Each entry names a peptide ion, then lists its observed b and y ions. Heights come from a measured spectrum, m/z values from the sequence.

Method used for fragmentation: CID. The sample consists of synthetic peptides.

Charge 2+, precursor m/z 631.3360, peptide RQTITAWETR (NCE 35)
276.167[612] y2, 285.167[11] b2
336.195[1] b6^2, 382.190[2] y6^2
386.215[10] b3, 405.209[12] y3
429.235[6] b7^2, 438.732[6] y7^2
489.256[1] y8^2, 493.756[6] b8^2
499.299[26] b4, 544.280[23] b9^2
553.285[11] y9^2, 591.289[39] y4
600.346[138] b5, 662.326[24] y5
671.383[117] b6, 763.373[45] y6
857.463[146] b7, 876.457[39] y7
977.505[95] y8, 986.505[1000] b8
1087.553[94] b9, 1105.564[213] y9

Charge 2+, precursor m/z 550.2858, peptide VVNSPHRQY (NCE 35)
182.081[11] y1, 199.144[146] b2
302.154[34] y4^2, 310.140[64] y2
313.187[119] b3, 350.680[155] y5^2
394.196[41] y6^2, 395.720[30] b7^2
400.219[114] b4, 451.217[1000] y7^2
459.749[562] b8^2, 466.241[350] y3
497.272[60] b5, 500.752[295] y8^2
603.300[117] y4, 634.331[210] b6
700.353[874] y5, 787.385[318] y6
790.432[297] b7, 901.427[482] y7
918.490[8] b8, 1000.496[9] y8

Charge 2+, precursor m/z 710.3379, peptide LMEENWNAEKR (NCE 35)
245.132[106] b2, 303.214[431] y2
309.172[7] y5^2, 374.174[86] b3
402.212[19] y6^2, 432.257[139] y3
459.233[117] y7^2, 503.217[286] b4
503.294[286] y4, 523.754[286] y8^2
588.276[1000] y9^2, 617.260[643] b5
617.337[643] y5, 623.282[17] b10^2
653.796[772] y10^2, 803.339[614] b6
803.416[614] y6, 917.382[741] b7
917.459[741] y7, 988.419[63] b8
1046.501[420] y8, 1117.462[147] b9
1175.544[560] y9, 1245.557[38] b10
1306.584[21] y10

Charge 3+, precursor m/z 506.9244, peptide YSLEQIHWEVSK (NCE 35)
147.113[4] y1, 167.110[1] y3^2
234.145[29] y2, 251.103[245] b2
333.213[24] y3, 364.187[5] b3
393.201[74] y6^2, 436.219[19] b7^2
449.743[57] y7^2, 462.256[25] y4
493.229[19] b4, 513.772[38] y8^2
529.259[2] b8^2, 593.780[11] b9^2
621.288[29] b5, 643.314[8] b10^2
648.335[86] y5, 678.351[1000] y11^2
686.830[20] b11^2, 734.372[8] b6
785.394[64] y6, 871.431[2] b7
898.478[21] y7, 1026.537[11] y8
1057.510[1] b8, 1155.579[2] y9
1186.553[1] b9, 1285.621[1] b10

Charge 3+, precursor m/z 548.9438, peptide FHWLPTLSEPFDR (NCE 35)
175.119[12] y1, 219.111[1] y3^2
267.637[232] y4^2, 285.135[25] b2
290.146[11] y2, 332.158[14] y5^2
341.179[4] b5^2, 375.674[77] y6^2
391.703[22] b6^2, 432.217[43] y7^2
437.214[40] y3, 448.245[238] b7^2
471.214[19] b3, 482.740[87] y8^2
491.761[129] b8^2, 531.267[51] y9^2
534.267[1000] y4, 556.282[58] b9^2
584.298[71] b4, 604.809[15] b10^2
663.310[90] y5, 678.343[2] b11^2
680.848[2] y11^2, 681.351[6] b5
735.856[8] b12^2, 749.378[5] y12^2
750.342[188] y6, 782.398[61] b6
863.426[12] y7, 895.482[95] b7
964.473[25] y8, 982.515[21] b8
1111.557[59] b9

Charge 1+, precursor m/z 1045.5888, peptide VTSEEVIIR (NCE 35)
401.287[78] y3, 417.198[63] b4
500.355[915] y4, 546.241[270] b5
629.398[1000] y5, 645.309[254] b6
758.393[305] b7, 758.441[305] y6
845.473[148] y7, 871.477[70] b8
946.520[72] y8